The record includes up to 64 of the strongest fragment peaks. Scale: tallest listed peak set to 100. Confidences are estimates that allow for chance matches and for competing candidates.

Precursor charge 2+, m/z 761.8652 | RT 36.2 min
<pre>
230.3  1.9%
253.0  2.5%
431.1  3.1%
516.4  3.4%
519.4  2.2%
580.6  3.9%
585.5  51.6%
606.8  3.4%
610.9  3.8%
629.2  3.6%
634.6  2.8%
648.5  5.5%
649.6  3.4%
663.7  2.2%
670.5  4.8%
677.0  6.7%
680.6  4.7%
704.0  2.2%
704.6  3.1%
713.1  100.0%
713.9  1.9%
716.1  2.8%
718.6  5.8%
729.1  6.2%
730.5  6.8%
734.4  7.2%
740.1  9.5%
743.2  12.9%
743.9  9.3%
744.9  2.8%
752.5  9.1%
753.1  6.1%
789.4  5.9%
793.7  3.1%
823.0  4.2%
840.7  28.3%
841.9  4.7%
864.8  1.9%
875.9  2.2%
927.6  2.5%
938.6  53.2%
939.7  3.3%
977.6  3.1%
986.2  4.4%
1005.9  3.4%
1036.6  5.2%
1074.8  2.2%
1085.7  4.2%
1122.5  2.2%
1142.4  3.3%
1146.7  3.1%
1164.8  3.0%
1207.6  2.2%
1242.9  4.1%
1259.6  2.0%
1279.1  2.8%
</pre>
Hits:
1. GGGGSGGGEPPKSPPER | 0.40
Observed mass: 1521.716 Da
Fragment matches:
* 585.5 = y5
* 713.1 = b10 or y6
* 752.5 = prec-18^2
* 938.6 = b12
* 939.7 = b12 M+1
* 1036.6 = y9
* 1122.5 = b14
* 1207.6 = y12

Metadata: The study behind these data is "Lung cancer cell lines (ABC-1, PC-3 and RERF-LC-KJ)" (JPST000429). Sampled organism(s): Homo sapiens. The sample: strain: PC-3; material: cells; health: lung adenocarcinoma. Digestion: trypsin. Spectra were acquired by CID fragmentation; the instrument was LTQ Orbitrap. MS2 resolution: low (0.5 m/z tolerance).